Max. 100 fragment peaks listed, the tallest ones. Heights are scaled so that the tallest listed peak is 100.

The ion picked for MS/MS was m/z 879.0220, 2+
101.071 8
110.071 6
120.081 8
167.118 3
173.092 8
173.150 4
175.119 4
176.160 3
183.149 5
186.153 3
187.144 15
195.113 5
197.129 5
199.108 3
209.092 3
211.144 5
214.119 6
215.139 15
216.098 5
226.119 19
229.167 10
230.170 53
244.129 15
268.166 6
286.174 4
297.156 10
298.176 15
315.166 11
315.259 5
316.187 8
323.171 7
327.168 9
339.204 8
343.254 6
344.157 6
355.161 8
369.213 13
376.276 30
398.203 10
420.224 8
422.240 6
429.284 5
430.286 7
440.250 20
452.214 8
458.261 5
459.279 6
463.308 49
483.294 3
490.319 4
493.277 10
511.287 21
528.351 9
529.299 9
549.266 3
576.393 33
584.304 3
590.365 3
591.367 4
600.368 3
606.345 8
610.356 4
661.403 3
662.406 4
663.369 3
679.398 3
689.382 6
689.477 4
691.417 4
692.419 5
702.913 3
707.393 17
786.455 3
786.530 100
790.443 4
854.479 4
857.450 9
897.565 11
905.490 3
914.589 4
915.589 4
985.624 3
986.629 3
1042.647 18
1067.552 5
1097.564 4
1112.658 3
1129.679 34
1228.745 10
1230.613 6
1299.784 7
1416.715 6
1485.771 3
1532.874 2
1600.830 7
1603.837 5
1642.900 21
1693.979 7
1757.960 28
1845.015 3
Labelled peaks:
376.28: y1 +K(tmt)
463.31: y2 +S
576.39: y3 +L
689.48: y4 +I
786.53: y5 +P
914.59: y6 +Q
985.62: y7 +A
1042.65: y8 +G
1129.68: y9 +S
1228.75: y10 +V
1299.78: y11 +A
215.14: b2 +TL
316.19: b3 +T
458.26: b5 +AA
529.30: b6 +A
897.57: y6-NH3
1112.66: y9-NH3
197.13: b2-H2O
298.18: b3-H2O
369.21: b4-H2O
440.25: b5-H2O
511.29: b6-H2O
610.36: b7-H2O
187.14: a2
173.09: TA internal
183.15: PI-CO internal
211.14: PI internal
214.12: AAA internal
216.10: SGA internal
226.12: QP internal
244.13: TAA internal
268.17: LTA-H2O internal
286.17: LTA internal
297.16: AQP internal
315.17: TAAA internal
339.20: QPI internal
344.16: SGAQ internal
101.07: immonium Q
230.17: whole tag
915.59: y6 M+1
986.63: y7 M+1
Proposed peptide: TLTAAAVSGAQPILSK(tmt) - 99%
PTMs: a TMT 6/10/11-plex tag on K16; Molecular formula: C75[13C]4H138N19[15N]O24; Share of listed intensity explained: 63%; Observed mass: 1756.029 Da; Order not fixed by the main ion series: T1-L2

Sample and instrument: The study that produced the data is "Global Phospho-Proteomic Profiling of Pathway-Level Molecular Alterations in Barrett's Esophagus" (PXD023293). The sample comes from Homo sapiens. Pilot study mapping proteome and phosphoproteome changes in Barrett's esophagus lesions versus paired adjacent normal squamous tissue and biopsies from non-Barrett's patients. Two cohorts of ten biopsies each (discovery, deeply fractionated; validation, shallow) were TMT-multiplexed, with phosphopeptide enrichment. Sample details: material: esophageal biopsy; multiplexed: Barrett's esophagus, paired adjacent normal and non-Barrett's control biopsies. Digestion was done with trypsin. Recorded on Q Exactive HF-X. Where isotope peaks gave a fragment's charge, it was converted to its singly charged m/z.